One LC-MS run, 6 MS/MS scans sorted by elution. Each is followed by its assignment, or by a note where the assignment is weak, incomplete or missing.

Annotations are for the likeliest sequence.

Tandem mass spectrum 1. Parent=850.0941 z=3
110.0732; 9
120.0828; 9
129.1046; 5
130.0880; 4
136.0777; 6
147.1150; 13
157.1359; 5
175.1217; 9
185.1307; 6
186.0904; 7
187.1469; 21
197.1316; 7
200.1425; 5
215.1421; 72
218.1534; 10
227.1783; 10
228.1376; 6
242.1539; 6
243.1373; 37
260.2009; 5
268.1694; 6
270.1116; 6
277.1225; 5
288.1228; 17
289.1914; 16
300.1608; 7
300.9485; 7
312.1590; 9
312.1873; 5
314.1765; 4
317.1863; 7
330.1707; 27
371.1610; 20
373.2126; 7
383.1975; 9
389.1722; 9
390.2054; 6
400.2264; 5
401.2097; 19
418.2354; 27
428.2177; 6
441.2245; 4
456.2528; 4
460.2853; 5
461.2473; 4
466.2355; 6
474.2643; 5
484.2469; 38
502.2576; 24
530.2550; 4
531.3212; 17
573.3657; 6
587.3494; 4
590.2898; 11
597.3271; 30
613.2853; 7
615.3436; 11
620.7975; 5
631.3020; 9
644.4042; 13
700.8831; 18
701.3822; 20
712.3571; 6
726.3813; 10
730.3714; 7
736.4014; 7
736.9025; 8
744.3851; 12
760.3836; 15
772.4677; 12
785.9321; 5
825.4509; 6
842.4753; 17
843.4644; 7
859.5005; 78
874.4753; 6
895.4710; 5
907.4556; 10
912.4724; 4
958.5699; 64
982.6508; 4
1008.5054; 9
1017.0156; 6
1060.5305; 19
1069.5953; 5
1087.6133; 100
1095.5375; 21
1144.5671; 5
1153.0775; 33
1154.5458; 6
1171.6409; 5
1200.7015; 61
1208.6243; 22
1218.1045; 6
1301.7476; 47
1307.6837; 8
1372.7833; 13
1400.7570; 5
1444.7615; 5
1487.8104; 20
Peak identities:
| m/z | ion |
|---|---|
| 175.1217 | y1 +R |
| 441.2245 | y3 +EH |
| 760.3836 | y6 +YGV |
| 907.4556 | y7 +F |
| 1008.5054 | y8 +T |
| 1095.5375 | y9 +S |
| 1208.6243 | y10 +L |
| 1307.6837 | y11 +V |
| 1444.7615 | y12 +H |
| 895.4710 | y15^2 +TIM |
| 1017.0156 | y17^2 +NE |
| 1060.5305 | y18^2 +S |
| 1153.0775 | y20^2 +GQ |
| 243.1373 | b2 +LE |
| 300.1608 | b3 +G |
| 428.2177 | b4 +Q |
| 620.7975 | b11^2 |
| 1144.5671 | y20-17^2 |
| 215.1421 | a2 |
| 400.2264 | a4 |
| 110.0732 | immonium H |
| 120.0828 | immonium F |
| 136.0777 | immonium Y |
Matches:
- LEGQSNETIMHVLSTFYGVEHR via the M+1 peak | firm
Modifications: none | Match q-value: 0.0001 | Taxon: Brochothrix thermosphacta | Residues the ladder does not order: L1-E2, N6-E7, T8-M10, Y17-V19, E20-H21

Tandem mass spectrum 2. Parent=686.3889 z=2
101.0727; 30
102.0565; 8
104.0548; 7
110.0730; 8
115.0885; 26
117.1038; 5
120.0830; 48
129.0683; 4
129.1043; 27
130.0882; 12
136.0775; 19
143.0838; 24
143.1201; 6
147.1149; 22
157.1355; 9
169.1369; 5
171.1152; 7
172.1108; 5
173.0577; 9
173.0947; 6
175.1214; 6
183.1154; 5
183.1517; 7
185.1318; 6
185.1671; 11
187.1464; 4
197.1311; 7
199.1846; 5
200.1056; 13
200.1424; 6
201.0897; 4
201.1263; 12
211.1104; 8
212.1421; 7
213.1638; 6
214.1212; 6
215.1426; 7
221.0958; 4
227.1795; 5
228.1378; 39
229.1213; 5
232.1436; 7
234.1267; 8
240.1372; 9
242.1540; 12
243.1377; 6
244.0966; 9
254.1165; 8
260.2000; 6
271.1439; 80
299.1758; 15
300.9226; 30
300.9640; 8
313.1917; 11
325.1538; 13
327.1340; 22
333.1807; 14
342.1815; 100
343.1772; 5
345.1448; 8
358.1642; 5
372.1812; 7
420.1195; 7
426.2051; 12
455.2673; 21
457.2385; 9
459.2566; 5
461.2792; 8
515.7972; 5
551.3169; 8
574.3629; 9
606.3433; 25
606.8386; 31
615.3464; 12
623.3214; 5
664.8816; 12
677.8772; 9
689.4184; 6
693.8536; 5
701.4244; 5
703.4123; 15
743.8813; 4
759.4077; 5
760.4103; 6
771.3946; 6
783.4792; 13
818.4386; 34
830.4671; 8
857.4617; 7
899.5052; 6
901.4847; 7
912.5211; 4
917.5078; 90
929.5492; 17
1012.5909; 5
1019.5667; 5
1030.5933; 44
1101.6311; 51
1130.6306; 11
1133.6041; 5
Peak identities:
| m/z | ion |
|---|---|
| 147.1149 | y1 +K |
| 333.1807 | y3 +GE |
| 461.2792 | y4 +K |
| 574.3629 | y5 +L |
| 703.4123 | y6 +E |
| 818.4386 | y7 +D |
| 917.5078 | y8 +V |
| 459.2566 | y8^2 |
| 1030.5933 | y9 +I |
| 515.7972 | y9^2 |
| 1101.6311 | y10 +A |
| 551.3169 | y10^2 |
| 615.3464 | y11^2 +Q |
| 143.0838 | b1 +(+43.01)-V |
| 271.1439 | b2 +Q |
| 342.1815 | b3 +A |
| 455.2673 | b4 +I |
| 129.1043 | y1-18 |
| 130.0882 | y1-17 |
| 899.5052 | y8-18 |
| 1012.5909 | y9-18 |
| 606.3433 | y11-18^2 |
| 606.8386 | y11-17^2 |
| 254.1165 | b2-17 |
| 325.1538 | b3-17 |
| 115.0885 | a1 |
| 677.8772 | parent-17^2 |
| 157.1355 | int(AI-28) |
| 172.1108 | int(QA-28) |
| 185.1318 | int(AI) |
| 185.1671 | int(IV-28) |
| 200.1056 | int(QA) |
| 213.1638 | int(IV) |
| 215.1426 | int(EL-28) |
| 243.1377 | int(EL) |
| 313.1917 | int(QAI) |
| 358.1642 | int(DEL) |
| 457.2385 | int(IVDE) |
| 101.0727 | immonium Q |
| 102.0565 | immonium E |
Matches:
- (+43.01)-VQAIVDELKGEK | good
Modifications: carbamylation on the N-terminus | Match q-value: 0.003 | Taxon: Brochothrix thermosphacta | Residues the ladder does not order: G10-E11

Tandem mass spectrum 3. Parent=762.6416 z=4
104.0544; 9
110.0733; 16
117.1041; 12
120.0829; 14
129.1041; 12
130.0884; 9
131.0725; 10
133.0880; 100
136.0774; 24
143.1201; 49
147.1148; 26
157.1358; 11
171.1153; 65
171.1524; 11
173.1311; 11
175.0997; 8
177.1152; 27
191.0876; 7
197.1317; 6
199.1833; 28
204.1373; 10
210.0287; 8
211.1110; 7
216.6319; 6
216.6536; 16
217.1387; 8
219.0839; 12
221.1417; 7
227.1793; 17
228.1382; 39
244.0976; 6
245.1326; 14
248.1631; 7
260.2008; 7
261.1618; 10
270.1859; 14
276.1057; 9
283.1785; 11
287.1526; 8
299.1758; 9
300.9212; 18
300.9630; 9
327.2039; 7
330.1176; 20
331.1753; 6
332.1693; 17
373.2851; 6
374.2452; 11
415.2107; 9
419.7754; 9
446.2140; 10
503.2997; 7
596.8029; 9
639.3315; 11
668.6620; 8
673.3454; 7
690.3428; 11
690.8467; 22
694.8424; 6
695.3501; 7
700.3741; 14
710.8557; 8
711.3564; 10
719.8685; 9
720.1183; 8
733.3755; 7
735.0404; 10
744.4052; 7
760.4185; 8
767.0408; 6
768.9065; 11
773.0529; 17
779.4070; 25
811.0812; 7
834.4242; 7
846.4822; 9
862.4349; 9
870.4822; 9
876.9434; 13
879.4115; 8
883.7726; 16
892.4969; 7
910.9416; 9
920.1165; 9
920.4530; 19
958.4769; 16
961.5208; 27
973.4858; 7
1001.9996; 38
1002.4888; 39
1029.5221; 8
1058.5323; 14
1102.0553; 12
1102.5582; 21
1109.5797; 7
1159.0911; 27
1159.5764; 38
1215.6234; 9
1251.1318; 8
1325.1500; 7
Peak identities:
| m/z | ion |
|---|---|
| 147.1148 | y1 +K |
| 204.1373 | y2 +G |
| 261.1618 | y3 +G |
| 374.2452 | y4 +L |
| 779.4070 | y7 +FEE |
| 892.4969 | y8 +I |
| 700.3741 | y13^2 |
| 768.9065 | y14^2 +H |
| 876.9434 | y16^2 +SE |
| 958.4769 | y17^2 +Y |
| 1001.9996 | y18^2 +S |
| 1058.5323 | y19^2 +L |
| 1102.0553 | y20^2 +S |
| 735.0404 | y20^3 |
| 773.0529 | y21^3 +N |
| 1215.6234 | y22^2 +I |
| 1251.1318 | y23^2 +A |
| 834.4242 | y23^3 |
| 694.8424 | y25^4 +QM(+15.99) |
| 171.1153 | b2 +AV |
| 270.1859 | b3 +V |
| 129.1041 | y1-18 |
| 130.0884 | y1-17 |
| 143.1201 | a2 |
| 228.1382 | int(LGG) |
| 299.1758 | int(AIN) |
| 332.1693 | int(M(+15.99)AI) |
| 446.2140 | int(VQM(+15.99)A) |
| 104.0544 | immonium M |
| 110.0733 | immonium H |
| 120.0829 | immonium F |
| 136.0774 | immonium Y |
| 1102.5582 | y20^2+i |
Matches:
- AVVQM(+15.99)AINSLSYSEHGAIEHIFEELGGK via the M+2 peak | good
- AVVQM(+15.99)AIN(+0.98)SLSYSEHGAIEHIFEELGGK via the M+1 peak | speculative
Modifications: oxidation on M5 | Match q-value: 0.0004 | Taxon: Brochothrix thermosphacta | Residues the ladder does not order: A1-V2, Q4-M5, S13-E14, G16-H20, F22-E24

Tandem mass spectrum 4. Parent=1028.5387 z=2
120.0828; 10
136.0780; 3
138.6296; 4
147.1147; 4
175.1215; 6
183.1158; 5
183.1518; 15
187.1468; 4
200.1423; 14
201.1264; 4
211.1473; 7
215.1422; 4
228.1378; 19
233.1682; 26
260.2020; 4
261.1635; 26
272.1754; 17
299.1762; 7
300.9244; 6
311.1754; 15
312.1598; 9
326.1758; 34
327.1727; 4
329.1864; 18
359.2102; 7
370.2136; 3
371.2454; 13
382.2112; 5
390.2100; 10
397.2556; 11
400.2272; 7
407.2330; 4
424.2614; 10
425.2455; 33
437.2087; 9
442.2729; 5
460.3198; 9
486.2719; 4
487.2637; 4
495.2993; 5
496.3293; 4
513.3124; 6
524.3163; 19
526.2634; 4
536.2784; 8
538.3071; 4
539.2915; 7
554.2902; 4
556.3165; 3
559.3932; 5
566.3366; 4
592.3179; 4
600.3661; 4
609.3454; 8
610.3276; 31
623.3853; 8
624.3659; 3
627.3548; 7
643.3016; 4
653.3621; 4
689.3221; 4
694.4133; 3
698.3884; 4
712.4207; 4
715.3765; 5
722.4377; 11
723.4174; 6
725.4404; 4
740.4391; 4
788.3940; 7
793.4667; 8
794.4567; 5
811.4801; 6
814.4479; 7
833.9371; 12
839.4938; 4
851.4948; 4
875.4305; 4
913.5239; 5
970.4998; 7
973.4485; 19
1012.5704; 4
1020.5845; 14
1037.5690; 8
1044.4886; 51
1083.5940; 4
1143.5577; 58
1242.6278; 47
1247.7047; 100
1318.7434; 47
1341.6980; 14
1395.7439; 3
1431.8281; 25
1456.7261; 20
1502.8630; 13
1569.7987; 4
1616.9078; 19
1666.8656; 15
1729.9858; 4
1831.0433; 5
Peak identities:
| m/z | ion |
|---|---|
| 175.1215 | y1 +R |
| 272.1754 | y2 +P |
| 371.2454 | y3 +V |
| 486.2719 | y4 +D |
| 973.4485 | y9 |
| 1044.4886 | y10 +A |
| 1143.5577 | y11 +V |
| 1242.6278 | y12 +V |
| 1341.6980 | y13 +V |
| 1456.7261 | y14 +D |
| 1569.7987 | y15 +I |
| 1666.8656 | y16 +P |
| 833.9371 | y16^2 |
| 261.1635 | b2 +FL |
| 390.2100 | b3 +E |
| 487.2637 | b4 +P |
| 715.3765 | b6 +ID |
| 814.4479 | b7 +V |
| 913.5239 | b8 +V |
| 233.1682 | a2 |
| 312.1598 | int(DVP) |
| 326.1758 | int(PID) |
| 425.2455 | int(PIDV) |
| 524.3163 | int(PIDVV) |
| 623.3853 | int(PIDVVV) |
| 120.0828 | immonium F |
Matches:
- FLEPIDVVVAD(-18.01)GFGEDVPR | tentative
- FLEPIDVVVADGFGE(-18.01)DVPR | speculative
- FLEPIDVVVADGFGED(-18.01)VPR | speculative
Taxon: Brochothrix thermosphacta

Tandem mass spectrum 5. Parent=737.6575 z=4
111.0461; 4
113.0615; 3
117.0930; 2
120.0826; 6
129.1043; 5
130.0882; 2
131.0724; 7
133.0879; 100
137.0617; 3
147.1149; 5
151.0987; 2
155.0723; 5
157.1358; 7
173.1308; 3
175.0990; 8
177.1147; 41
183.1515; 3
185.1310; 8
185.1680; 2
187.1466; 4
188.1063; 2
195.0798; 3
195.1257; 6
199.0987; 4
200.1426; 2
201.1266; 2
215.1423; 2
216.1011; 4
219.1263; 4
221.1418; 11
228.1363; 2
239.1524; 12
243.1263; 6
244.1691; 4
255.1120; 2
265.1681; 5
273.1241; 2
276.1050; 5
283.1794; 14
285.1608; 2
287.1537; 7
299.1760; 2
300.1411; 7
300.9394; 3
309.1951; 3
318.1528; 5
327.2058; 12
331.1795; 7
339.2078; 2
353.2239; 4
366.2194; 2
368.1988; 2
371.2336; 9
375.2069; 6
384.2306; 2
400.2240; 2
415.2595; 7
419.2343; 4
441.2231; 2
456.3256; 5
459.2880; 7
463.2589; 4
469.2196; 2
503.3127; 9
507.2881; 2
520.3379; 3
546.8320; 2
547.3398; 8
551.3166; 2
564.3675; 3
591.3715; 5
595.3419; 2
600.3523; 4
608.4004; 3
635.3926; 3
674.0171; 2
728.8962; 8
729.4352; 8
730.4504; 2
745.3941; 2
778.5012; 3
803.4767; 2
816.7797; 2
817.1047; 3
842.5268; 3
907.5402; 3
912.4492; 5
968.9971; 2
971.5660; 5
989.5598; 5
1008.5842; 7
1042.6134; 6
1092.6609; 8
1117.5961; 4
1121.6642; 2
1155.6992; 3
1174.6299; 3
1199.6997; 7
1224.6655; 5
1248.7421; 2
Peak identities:
| m/z | ion |
|---|---|
| 147.1149 | y1 +K |
| 778.5012 | y6 |
| 907.5402 | y7 +E |
| 1008.5842 | y8 +T |
| 1121.6642 | y9 +L |
| 1117.5961 | y19^2 |
| 745.3941 | y19^3 |
| 1224.6655 | y21^2 +TL |
| 816.7797 | y21^3 |
| 185.1310 | b2 +IA |
| 299.1760 | b3 +N |
| 400.2240 | b4 +T |
| 600.3523 | b6 +VT |
| 129.1043 | y1-18 |
| 130.0882 | y1-17 |
| 157.1358 | a2 |
| 120.0826 | immonium F |
Matches:
- IANTVTLSNEEHGIAQFLTEYLNLKK via the M+1 peak | good
Modifications: none | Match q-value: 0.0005 | Taxon: Brochothrix thermosphacta | Residues the ladder does not order: I1-A2, S8-F17, Y21-K25

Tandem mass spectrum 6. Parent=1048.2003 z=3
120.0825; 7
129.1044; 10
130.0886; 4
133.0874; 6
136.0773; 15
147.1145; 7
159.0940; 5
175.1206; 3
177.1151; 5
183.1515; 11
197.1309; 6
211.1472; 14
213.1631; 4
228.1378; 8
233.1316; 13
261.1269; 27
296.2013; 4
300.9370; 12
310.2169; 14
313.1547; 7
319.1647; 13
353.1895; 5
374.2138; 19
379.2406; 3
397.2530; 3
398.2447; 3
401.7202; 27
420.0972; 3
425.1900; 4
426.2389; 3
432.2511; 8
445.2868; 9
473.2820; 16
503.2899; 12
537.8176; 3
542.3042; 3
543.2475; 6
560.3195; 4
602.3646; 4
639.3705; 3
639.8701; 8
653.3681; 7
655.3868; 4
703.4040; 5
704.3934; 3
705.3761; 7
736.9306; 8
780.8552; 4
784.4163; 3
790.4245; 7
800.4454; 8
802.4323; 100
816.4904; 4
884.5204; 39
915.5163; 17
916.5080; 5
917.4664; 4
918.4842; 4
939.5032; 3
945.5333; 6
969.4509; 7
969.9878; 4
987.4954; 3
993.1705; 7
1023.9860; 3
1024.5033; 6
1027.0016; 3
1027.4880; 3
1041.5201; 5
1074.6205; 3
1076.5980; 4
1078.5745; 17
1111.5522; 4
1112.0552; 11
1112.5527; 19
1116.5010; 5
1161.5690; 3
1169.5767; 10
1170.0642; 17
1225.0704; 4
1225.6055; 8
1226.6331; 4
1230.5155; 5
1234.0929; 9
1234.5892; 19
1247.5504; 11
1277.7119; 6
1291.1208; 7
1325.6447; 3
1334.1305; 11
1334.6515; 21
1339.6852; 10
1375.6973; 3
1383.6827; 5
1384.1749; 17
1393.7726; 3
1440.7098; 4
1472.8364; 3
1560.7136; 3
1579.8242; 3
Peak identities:
| m/z | ion |
|---|---|
| 175.1206 | y1 +R |
| 705.3761 | y7 |
| 353.1895 | y7^2 |
| 802.4323 | y8 +P |
| 401.7202 | y8^2 |
| 915.5163 | y9 +L |
| 1078.5745 | y10 +Y |
| 1339.6852 | y12 +NF |
| 939.5032 | y18^2 |
| 228.1378 | b2 +IN |
| 543.2475 | b5 +AED |
| 969.4509 | b9 |
| 1116.5010 | b10 +F |
| 1291.1208 | y24-17^2 |
| 1041.5201 | parent-18^3 |
| 313.1547 | int(PTN) |
| 374.2138 | int(YLP) |
| 398.2447 | int(GLIN) |
| 425.1900 | int(NFY) |
| 426.2389 | int(PSAGL) |
| 120.0825 | immonium F |
| 136.0773 | immonium Y |
Matches:
- INAEDPTNNFM(+15.99)PSAGLINFYLPPGGYGVR via the M+2 peak | fair
- INAEDPTNNFMP(+15.99)SAGLINFYLPPGGYGVR via the M+2 peak | speculative
Taxon: Brochothrix thermosphacta

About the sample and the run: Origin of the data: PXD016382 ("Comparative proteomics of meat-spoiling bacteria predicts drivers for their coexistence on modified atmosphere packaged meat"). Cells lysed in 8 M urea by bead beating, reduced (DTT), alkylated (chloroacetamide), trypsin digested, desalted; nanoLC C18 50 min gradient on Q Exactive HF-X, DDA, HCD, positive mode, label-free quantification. Conditions of this sample: material: bacterial cells; medium: meat simulation medium; time: exponential growth phase. Proteolytic enzyme: trypsin. Instrument used: Q Exactive HF-X. Fragmentation used: HCD.